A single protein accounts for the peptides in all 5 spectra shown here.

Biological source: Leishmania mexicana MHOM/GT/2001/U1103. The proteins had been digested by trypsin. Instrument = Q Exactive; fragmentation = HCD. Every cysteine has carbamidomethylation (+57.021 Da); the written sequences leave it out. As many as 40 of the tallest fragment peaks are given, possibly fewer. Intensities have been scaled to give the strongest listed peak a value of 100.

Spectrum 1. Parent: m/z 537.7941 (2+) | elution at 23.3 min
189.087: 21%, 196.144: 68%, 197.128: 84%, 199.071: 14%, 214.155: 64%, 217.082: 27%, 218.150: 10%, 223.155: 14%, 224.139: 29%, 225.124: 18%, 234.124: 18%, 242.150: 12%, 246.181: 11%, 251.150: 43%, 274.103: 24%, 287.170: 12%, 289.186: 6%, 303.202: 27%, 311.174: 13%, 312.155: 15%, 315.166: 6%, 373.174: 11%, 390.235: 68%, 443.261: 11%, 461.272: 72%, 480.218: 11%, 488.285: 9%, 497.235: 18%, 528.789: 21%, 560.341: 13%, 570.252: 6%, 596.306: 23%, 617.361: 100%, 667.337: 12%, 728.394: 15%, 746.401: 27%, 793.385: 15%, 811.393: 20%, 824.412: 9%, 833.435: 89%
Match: QLSEGVASGVK (prob. 0.99)
Marked peaks: int SE-CO (189.09); int SE-H2O (199.07); a2 (214.16); int SE (217.08); b2-H2O (224.14); b2-NH3 (225.12); b2 (242.15); y2 (246.18); int SEG (274.10); y3 (303.20); b3-H2O (311.17); b3-NH3 (312.16); int GVAS (315.17); int SEGV (373.17); y4 (390.24); y5-H2O (443.26); y5 (461.27); b5-H2O (497.24); parent-H2O^2 (528.79); y6 (560.34); b6-H2O (596.31); y7 (617.36); b7-H2O (667.34); y8-H2O (728.39); y8 (746.40); b9-H2O (811.39); y9 (833.44)

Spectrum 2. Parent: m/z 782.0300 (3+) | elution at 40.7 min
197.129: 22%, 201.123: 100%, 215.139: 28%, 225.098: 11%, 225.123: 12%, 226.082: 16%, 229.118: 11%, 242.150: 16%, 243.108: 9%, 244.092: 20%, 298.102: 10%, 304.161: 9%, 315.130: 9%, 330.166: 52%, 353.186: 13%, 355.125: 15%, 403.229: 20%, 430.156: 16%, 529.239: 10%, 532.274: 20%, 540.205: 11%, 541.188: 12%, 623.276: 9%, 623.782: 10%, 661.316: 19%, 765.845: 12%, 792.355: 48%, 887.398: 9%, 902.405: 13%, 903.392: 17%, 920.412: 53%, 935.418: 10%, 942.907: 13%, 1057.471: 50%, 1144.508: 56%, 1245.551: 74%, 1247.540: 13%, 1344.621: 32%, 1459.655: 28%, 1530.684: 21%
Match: TVELQNEADVTSHQMEEVER (prob. 0.99)
Marked peaks: b2 (201.12); int SH (225.10); int NE-H2O (226.08); int VE (229.12); int LQ (242.15); int QN (243.11); int NE (244.09); y2 (304.16); int NEA (315.13); b3 (330.17); y3 (403.23); int NEAD (430.16); y8^2 (529.24); y4 (532.27); y10^2 (623.28); y10^2+i (623.78); y5 (661.32); y13^2 (765.85); y6 (792.36); y7-H2O (902.41); y7-NH3 (903.39); y7 (920.41); y16-NH3^2 (942.91); y8 (1057.47); y9 (1144.51); y10 (1245.55); y11 (1344.62); y12 (1459.66); y13 (1530.68)

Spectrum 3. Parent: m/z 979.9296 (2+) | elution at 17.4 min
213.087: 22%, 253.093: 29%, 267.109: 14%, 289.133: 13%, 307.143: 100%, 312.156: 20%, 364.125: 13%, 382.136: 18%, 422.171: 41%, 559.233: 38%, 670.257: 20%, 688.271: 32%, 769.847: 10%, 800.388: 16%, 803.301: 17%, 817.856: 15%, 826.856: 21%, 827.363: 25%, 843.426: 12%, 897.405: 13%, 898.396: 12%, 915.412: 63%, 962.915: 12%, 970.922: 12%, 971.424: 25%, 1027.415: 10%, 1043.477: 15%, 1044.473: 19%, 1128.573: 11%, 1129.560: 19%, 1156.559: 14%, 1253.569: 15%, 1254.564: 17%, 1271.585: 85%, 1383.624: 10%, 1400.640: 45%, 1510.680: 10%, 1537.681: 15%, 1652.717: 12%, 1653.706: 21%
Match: ETVAQRDDQLDEHDCK (prob. 0.99)
Marked peaks: b2-H2O (213.09); int HD (253.09); int EH (267.11); y2-H2O (289.13); y2 (307.14); b3-H2O (312.16); int DEH-H2O (364.13); int DEH (382.14); y3 (422.17); y4 (559.23); y5-H2O (670.26); y5 (688.27); b7 (800.39); y6 (803.30); b14-H2O^2 (817.86); b14^2 (826.86); b14^2+i (827.36); b8-H2O (897.41); b8-NH3 (898.40); b8 (915.41); parent-H2O^2 (970.92); parent-NH3^2 (971.42); y8-NH3 (1027.42); b9 (1043.48); b9+i (1044.47); b10 (1156.56); b11-H2O (1253.57); b11-NH3 (1254.56); b11 (1271.59); b12 (1400.64); b13 (1537.68); b14 (1652.72); b14+i (1653.71)

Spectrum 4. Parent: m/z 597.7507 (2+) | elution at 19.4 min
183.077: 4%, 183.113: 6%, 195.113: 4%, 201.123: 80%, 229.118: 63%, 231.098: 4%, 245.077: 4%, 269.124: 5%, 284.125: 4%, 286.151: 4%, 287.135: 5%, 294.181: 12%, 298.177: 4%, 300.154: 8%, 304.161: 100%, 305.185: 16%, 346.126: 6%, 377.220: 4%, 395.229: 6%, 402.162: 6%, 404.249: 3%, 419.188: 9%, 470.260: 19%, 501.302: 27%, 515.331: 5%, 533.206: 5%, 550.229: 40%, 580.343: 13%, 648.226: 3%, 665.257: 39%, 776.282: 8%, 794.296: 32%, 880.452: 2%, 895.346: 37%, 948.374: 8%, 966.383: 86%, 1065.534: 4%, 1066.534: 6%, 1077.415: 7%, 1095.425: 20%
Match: VEATEDMDER (prob. 0.99)
Marked peaks: a2 (201.12); b2 (229.12); int TE (231.10); int ED (245.08); y2-H2O (286.15); y2-NH3 (287.14); b3 (300.15); y2 (304.16); int TED (346.13); y3-NH3 (402.16); y3 (419.19); y4-NH3 (533.21); y4 (550.23); y5-NH3 (648.23); y5 (665.26); y6-H2O (776.28); y6 (794.30); y7 (895.35); y8-H2O (948.37); y8 (966.38); y9-H2O (1077.42); y9 (1095.43)

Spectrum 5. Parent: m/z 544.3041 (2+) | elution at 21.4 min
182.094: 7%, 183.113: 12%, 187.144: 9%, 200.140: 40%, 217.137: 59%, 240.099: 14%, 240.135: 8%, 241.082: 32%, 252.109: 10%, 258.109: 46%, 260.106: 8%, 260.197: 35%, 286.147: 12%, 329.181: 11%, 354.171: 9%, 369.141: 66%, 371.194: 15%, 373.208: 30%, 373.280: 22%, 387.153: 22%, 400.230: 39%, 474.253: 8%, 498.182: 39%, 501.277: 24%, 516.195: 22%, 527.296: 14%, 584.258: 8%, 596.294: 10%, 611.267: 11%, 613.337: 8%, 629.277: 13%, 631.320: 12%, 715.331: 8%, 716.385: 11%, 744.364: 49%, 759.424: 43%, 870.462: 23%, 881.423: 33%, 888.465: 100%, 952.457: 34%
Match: AKEEQELLK (prob. 0.99)
Marked peaks: b2-NH3 (183.11); b2 (200.14); y2 (260.20); b3 (329.18); int EEQ-H2O (369.14); int QEL (371.19); y3 (373.28); int EEQ (387.15); int EEQE (516.20); b6 (715.33); y6 (759.42); y7-H2O (870.46); y7 (888.47)
Probably co-isolated: LMSSMQAHNETPAGR, charge 3, m/z 543.92; its peaks: y4 (400.23); y5 (501.28); y7 (744.36); y8 (881.42); y9 (952.46)

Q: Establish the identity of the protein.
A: Uncharacterized protein (LMXM_23_0080, E9AW08).

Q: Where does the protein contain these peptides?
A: AKEEQELLK (44-52), QLSEGVASGVK (68-78), TVELQNEADVTSHQMEEVER (101-120), VEATEDMDER (190-199), ETVAQRDDQLDEHDCK (336-351).

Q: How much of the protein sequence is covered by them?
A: covered=66; length=419 residues; coverage=16%